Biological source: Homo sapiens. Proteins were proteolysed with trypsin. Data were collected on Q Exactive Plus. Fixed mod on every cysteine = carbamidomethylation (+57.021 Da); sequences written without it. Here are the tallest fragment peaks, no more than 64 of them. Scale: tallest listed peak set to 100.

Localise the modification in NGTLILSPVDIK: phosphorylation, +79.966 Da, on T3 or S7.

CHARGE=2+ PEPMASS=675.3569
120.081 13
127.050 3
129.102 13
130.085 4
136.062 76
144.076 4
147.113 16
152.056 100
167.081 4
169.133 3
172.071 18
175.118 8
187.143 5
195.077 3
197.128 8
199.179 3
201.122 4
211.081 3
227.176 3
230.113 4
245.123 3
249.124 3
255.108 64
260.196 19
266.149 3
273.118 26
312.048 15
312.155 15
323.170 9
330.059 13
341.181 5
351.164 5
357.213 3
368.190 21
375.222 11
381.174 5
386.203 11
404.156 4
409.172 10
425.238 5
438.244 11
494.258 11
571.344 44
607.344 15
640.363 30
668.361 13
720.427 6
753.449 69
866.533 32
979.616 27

Evidence: b3 at 273.118 and b4 at 386.203. Fits S7. Does not fit T3. The modification is placed on S7, which gives NGTLILS[Phospho]PVDIK.

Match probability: 0.99
Peak labels: y1-H2O = 129.10 | y1-NH3 = 130.09 | a2 = 144.08 | y1 = 147.11 | int. PV-CO = 169.13 | b2 = 172.07 | int. PV = 197.13 | int. LI-CO = 199.18 | int. LI = 227.18 | a3 = 245.12 | b3-H2O = 255.11 | y2 = 260.20 | b3 = 273.12 | int. PVD = 312.16 | y3-H2O = 357.21 | b4-H2O = 368.19 | y3 = 375.22 | b4 = 386.20 | int. PVDI = 425.24 | y5 = 571.34 | y6-H3PO4 = 640.36 | y7-H3PO4 = 753.45 | y8-H3PO4 = 866.53 | y9-H3PO4 = 979.62